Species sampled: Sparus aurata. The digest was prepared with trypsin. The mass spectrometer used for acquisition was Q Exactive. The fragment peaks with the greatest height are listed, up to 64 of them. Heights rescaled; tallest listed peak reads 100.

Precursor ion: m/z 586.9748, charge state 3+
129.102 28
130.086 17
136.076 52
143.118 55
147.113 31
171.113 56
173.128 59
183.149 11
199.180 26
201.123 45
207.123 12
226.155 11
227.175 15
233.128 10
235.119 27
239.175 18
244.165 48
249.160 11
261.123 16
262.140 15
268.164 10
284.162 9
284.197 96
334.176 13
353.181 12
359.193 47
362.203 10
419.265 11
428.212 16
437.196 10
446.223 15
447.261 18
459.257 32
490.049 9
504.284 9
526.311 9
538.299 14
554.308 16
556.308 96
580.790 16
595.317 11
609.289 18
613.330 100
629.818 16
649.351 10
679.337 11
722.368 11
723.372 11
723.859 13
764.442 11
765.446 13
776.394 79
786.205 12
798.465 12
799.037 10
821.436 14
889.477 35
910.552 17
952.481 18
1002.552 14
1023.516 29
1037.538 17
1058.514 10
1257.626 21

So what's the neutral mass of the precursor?
Subtract 1.00728 from the m/z and multiply the result by 3: 1757.903 Da.

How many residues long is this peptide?
16 residues.

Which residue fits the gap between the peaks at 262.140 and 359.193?
The spacing comes out at 97.053. That corresponds to proline (P), residue mass 97.053.

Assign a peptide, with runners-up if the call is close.
ISLTSPHAMVIYSPDK
Probability: 99%

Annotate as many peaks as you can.
a2 at 173.128 | immonium Y at 136.076 | y3 at 359.193 | b2 at 201.123 | y1 at 147.113 | y9 at 1023.516 | y1-H2O at 129.102 | y11 at 1257.626 | y5 at 609.289 | y8 at 952.481 | y1-NH3 at 130.086 | b10 at 1037.538 | y4-H2O at 428.212 | y10 2+ at 580.790 | y4 at 446.223 | y2 at 262.140 | y7 at 821.436 | y6-NH3 2+ at 353.181 | y6 at 722.368 | internal PHAM at 437.196 | internal PHAMVI at 649.351

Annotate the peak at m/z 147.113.
At m/z 147.113: y1, corresponding to the last residue (K), charge 1+.

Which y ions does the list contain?
y1, y2, y3, y4, y5, y6, y7, y8, y9, y10 and y11.

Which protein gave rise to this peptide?
Soluble scavenger receptor cysteine-rich domain-containing protein SSC5D (LOC115573554, A0A671VY82), residues 1052 to 1067.

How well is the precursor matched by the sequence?
Theoretical m/z 586.9747; mass error +0.2 ppm.